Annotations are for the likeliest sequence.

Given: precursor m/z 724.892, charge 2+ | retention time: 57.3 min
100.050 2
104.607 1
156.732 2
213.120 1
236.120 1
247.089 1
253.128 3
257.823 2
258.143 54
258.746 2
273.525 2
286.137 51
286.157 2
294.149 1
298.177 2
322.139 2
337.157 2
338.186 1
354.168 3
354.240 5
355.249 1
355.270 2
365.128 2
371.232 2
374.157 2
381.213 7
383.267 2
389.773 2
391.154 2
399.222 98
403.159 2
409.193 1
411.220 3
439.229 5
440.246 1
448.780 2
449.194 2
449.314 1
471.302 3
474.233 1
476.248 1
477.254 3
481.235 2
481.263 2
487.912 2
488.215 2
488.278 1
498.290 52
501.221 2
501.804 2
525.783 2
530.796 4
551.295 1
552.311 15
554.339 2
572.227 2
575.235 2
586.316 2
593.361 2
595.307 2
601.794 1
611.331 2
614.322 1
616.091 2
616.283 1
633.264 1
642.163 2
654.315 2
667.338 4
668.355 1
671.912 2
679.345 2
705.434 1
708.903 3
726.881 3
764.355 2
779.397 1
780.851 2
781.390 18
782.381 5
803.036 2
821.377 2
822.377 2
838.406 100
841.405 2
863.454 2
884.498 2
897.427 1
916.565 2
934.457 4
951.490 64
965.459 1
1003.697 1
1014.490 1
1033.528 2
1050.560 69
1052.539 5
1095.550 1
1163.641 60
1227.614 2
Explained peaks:
- a2, 258.14
- b2, 286.14
- y2, 338.19
- a3, 371.23
- b3-H2O, 381.21
- internal-IVIG, 383.27
- b3, 399.22
- y3, 439.23
- y8^2, 476.25
- b4, 498.29
- y9^2, 525.78
- y4, 552.31
- b5-H2O, 593.36
- y5, 667.34
- y6-NH3, 764.36
- y6, 781.39
- y7-NH3, 821.38
- y7, 838.41
- y8-NH3, 934.46
- y8, 951.49
- y9-NH3, 1033.53
- y9, 1050.56
- y10, 1163.64
Peptide candidates: {"[Carbamidomethyl]-DIIVIGNDITYR": "tentative", "D[Carbamidomethyl]IIVIGNDITYR": "speculative"}
The peaks do not settle the modification site.

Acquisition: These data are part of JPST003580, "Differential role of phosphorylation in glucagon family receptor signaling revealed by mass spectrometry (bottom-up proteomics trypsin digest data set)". organism=Homo sapiens. FreeStyle 293-F lysates; anti-FLAG (or streptavidin) enrichment on AssayMap Bravo; reduction, alkylation, trypsin/Lys-C digest; nanoElute C18 80 min gradient on timsTOF Pro, DDA-PASEF and DIA-PASEF; Mascot search and Skyline quantification. Conditions of this sample: strain: FreeStyle 293-F; material: cells; treatment: biotinylated GCGR agonist; dose: 1 µM; time: 10 min. The protease here was trypsin.